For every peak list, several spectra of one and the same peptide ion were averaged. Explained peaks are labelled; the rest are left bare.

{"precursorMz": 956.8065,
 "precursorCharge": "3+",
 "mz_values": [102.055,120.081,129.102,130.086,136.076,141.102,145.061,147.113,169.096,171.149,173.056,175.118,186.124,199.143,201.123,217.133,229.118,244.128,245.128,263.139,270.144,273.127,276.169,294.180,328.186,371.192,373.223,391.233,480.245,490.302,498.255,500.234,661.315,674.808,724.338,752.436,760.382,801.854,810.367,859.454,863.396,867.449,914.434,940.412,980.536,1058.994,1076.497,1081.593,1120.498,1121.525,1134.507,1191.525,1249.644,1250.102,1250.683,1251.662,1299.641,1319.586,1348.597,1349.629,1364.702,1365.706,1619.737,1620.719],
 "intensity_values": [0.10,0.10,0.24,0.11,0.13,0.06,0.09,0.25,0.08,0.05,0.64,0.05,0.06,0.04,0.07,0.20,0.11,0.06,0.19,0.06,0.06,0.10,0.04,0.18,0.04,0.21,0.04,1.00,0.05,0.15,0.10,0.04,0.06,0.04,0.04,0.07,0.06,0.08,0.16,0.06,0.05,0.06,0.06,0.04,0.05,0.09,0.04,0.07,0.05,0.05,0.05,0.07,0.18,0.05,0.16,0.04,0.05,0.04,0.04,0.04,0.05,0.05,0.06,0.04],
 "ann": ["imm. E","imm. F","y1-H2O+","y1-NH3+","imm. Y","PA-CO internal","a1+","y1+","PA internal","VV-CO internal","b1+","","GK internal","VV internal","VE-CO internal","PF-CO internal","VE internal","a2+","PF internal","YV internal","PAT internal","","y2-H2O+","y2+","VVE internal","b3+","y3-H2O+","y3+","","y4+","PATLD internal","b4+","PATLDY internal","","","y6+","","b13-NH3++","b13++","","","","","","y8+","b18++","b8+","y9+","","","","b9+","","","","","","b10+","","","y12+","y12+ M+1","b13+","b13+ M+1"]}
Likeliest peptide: (+43.01)-EVVEQEYRDQGKDPATLDYVVPFK
Probability correct: 99%
Mods: carbamylation on the N-terminus
Elemental formula: C128H194N32O43
Monoisotopic mass: 2867.3978 Da
Explained intensity: 80%
Protein's organism: Escherichia coli

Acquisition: Derived from Escherichia coli. Fragmentation | HCD.